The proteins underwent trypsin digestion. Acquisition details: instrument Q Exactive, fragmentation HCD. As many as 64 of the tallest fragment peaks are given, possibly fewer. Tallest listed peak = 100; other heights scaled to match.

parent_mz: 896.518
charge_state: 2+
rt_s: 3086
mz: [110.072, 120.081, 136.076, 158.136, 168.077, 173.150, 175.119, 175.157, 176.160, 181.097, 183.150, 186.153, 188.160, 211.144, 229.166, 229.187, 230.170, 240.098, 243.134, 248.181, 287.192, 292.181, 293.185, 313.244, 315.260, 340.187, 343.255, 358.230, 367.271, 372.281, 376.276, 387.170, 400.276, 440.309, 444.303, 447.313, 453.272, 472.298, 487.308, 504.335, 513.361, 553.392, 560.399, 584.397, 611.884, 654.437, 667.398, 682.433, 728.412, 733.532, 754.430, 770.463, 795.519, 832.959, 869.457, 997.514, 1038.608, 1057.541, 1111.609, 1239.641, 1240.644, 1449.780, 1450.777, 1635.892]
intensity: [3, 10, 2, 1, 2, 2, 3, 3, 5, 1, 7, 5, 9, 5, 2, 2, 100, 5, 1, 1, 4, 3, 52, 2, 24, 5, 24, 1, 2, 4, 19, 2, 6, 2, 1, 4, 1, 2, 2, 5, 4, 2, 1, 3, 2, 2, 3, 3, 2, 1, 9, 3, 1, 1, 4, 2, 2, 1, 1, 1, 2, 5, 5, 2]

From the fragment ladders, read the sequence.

The precursor at m/z 896.518, charge 2+, has a neutral mass of 1791.021 Da.

y ions read from the C-terminal end; the starting point is water plus a proton (19.018):
y1 376.276: +357.258 = K(+229.16)
y2 504.335: +128.059 = Q
y3 667.398: +163.063 = Y
y4 754.430: +87.032 = S
y5 869.457: +115.027 = D
y6 997.514: +128.057 = Q
y8 1239.641: +242.127 = a gap consistent with E + L/I
y10 1449.780: +210.139 = a gap consistent with L/I + P
From: last y ion; to: whole peptide (MH+); difference: 342.25 = L/I with the terminal +229.16

b series, read from the N-terminus, beginning at a proton (1.007):
b1 343.255: +342.248 = L/I with the terminal +229.16
b2 440.309: +97.054 = P
b3 553.392: +113.083 = L/I
b4 682.433: +129.041 = E
b5 795.519: +113.086 = L/I
b7 1038.608: +243.089 = a gap consistent with D + Q, or E + N, or G + W

Spectrum assigned to (+229.16)-LPIELQDSYQK(+229.16) (calc. 1791.018 Da). Telling L from I takes more than these masses.

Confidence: secure, 99%
Assigned peaks: y1 376.276 | y2 504.335 | y3 667.398 | y4 754.430 | y5 869.457 | y6 997.514 | y8 1239.641 | y10 1449.780 | b1 343.255 | b2 440.309 | b3 553.392 | b4 682.433 | b5 795.519 | b7 1038.608 | y2-NH3 487.308 | a1 315.260 | a4 654.437 | internal-PIE 340.187 | internal-PIEL 453.272 | immonium Y 136.076 | intact tag 230.170 | y8 iso1 1240.644 | y10 iso1 1450.777